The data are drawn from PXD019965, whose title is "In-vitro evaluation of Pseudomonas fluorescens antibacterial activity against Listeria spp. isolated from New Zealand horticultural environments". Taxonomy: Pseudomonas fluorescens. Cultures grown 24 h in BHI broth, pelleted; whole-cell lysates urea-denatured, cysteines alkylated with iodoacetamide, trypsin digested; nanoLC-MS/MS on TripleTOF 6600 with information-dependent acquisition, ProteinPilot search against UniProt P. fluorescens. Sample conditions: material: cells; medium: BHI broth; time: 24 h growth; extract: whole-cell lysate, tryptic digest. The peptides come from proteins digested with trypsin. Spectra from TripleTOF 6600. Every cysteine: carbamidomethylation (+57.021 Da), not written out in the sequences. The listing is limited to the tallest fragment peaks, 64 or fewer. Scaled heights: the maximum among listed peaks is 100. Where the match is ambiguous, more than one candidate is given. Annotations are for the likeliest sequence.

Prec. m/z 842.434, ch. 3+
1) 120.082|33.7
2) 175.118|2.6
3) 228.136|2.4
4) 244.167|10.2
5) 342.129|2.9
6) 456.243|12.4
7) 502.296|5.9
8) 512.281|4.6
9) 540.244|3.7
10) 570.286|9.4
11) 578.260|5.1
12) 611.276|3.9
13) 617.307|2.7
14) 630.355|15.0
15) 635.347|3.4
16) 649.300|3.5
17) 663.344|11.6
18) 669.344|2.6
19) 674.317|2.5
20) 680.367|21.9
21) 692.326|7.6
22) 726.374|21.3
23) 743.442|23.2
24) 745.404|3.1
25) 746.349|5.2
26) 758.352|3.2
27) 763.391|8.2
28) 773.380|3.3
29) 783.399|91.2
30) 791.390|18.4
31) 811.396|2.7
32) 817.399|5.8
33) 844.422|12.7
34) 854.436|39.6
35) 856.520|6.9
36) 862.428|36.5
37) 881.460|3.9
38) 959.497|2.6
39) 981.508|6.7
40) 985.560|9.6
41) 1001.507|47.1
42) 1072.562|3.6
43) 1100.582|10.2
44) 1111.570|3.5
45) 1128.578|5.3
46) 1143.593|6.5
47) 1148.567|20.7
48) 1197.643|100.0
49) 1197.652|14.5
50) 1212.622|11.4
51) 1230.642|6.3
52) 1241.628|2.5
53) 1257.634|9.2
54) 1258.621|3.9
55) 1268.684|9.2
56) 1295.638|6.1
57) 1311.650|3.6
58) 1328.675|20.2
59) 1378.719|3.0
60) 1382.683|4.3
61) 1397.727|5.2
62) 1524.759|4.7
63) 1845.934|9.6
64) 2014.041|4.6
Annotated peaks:
imm(F): 120.08
int(QV): 228.14
y2: 244.17
y4: 456.24
y5: 570.29
int(PLASFF): 663.34
y6: 669.34
b6-18: 674.32
b6: 692.33
y7: 726.37
a7: 763.39
b7-18: 773.38
y8: 783.40
b7: 791.39
b8-18: 844.42
y9: 854.44
b8: 862.43
b9: 959.50
y19^2: 981.51
y10: 1001.51
b10: 1072.56
b11: 1143.59
y11: 1148.57
b12-18: 1212.62
b12: 1230.64
y12: 1295.64
y13: 1382.68
b14: 1524.76
Matches: {"VETFSQVAPLASFFFAGGVNPDPK": "90%"}
Chemical formula: C119H173N27O34 | Calculated monoisotopic mass: 2524.2638 Da | Bonds covered: 17 of 23 | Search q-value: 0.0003 | Neutral mass: 2524.280 Da